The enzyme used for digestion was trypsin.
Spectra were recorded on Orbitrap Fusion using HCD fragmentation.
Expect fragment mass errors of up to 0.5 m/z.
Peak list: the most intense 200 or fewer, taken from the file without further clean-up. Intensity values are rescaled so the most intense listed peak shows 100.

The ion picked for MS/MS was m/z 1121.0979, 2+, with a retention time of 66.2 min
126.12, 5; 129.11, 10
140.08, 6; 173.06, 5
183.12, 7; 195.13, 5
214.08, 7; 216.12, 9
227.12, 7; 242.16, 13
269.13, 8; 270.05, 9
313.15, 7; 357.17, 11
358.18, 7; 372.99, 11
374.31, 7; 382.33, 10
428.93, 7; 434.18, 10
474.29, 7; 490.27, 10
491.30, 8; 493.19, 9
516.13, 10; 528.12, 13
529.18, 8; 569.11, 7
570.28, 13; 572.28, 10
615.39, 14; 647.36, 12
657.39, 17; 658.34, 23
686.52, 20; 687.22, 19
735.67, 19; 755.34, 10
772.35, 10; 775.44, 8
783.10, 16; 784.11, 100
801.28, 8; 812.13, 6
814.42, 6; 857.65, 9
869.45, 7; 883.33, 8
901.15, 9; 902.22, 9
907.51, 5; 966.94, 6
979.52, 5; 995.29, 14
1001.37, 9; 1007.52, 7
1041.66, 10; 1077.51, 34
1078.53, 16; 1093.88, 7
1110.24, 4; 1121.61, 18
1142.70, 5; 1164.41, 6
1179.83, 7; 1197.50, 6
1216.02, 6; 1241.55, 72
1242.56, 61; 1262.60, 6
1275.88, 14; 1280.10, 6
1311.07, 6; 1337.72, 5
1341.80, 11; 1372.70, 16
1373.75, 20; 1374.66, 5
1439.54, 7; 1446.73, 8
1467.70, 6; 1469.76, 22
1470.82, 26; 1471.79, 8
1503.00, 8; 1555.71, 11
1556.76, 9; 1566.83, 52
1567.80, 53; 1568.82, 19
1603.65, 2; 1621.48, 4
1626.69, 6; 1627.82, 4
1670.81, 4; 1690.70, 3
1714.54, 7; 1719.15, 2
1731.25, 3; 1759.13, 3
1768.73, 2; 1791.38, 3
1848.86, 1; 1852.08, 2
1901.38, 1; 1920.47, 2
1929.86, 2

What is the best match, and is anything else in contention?
QIASQFPPPPTPPPVDSQPLK
Assignment confidence: almost certain
Other possibilities: -

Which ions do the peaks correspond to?
- 129.11: y1-18
- 214.08: a2
- 242.16: b2
- 313.15: b3
- 357.17: y3
- 528.12: b5
- 572.28: y5
- 647.36: a6
- 657.39: b6-18
- 658.34: b6-17
- 687.22: y6 or y13^2+
- 735.67: y14^2+
- 755.34: b7-17
- 772.35: b7
- 784.11: y15^2+
- 857.65: y16^2+
- 869.45: b8
- 883.33: y8
- 1077.51: y10
- 1078.53: y10 iso1
- 1372.70: y13
- 1469.76: y14
- 1566.83: y15
- 1567.80: y15 iso1

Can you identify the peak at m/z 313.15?
m/z: 313.15 | Ion: b3 | Description: the first 3 residues (QIA), charge 1+